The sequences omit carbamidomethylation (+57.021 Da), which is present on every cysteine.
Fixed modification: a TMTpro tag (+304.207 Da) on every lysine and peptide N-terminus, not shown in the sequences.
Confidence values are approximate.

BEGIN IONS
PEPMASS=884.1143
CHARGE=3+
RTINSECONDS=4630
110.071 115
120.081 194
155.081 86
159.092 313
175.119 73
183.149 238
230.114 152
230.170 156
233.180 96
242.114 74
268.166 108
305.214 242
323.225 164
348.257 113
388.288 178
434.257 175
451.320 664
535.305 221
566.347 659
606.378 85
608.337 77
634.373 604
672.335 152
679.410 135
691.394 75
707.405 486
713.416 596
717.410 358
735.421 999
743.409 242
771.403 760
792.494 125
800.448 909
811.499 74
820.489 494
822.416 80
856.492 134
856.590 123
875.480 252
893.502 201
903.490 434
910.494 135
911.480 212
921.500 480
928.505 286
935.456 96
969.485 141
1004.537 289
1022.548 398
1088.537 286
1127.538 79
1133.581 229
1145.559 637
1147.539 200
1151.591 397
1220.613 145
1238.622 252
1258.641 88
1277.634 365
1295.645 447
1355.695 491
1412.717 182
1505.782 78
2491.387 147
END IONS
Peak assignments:
y1	451.320
y2	566.347
y3	713.416
y4	800.448
y5	928.505
y6	1088.537
y7	1145.559
y8	1258.641
y9	1355.695
y10	1412.717
b1	434.257
b2	535.305
b3	634.373
b4	735.421
b5	921.500
b6	1022.548
b7	1151.591
b8	1238.622
b9	1295.645
b11	1505.782
y5-H2O	910.494
y5-NH3	911.480
y7-H2O	1127.538
b4-H2O	717.410
b5-H2O	903.490
b6-H2O	1004.537
b7-H2O	1133.581
b8-H2O	1220.613
b9-H2O	1277.634
a3	606.378
a5	893.502
GP internal	155.081
SGP internal	242.114
GPL internal	268.166
imm F	120.081
imm W	159.092
whole tag	305.214
Potential peptides: {"ETVTWTESGPLGCQSFDK": "high, 99%"}
Modifications: only the fixed ones
Elemental formula: C104[13C]14H182N24[15N]4O38S
Monoisotopic mass: 2649.3242 Da
Bonds covered: 17 of 17
Measured neutral mass: 2649.321 Da
Order taken from the database: none

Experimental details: The biological material was derived from Rattus norvegicus. Experimental condition: material: hippocampus; time: aged (70 weeks old at start); tmt mix: ethanol gavage and water gavage rats; fraction: 22. enzyme=trypsin. Data were collected on Q Exactive HF.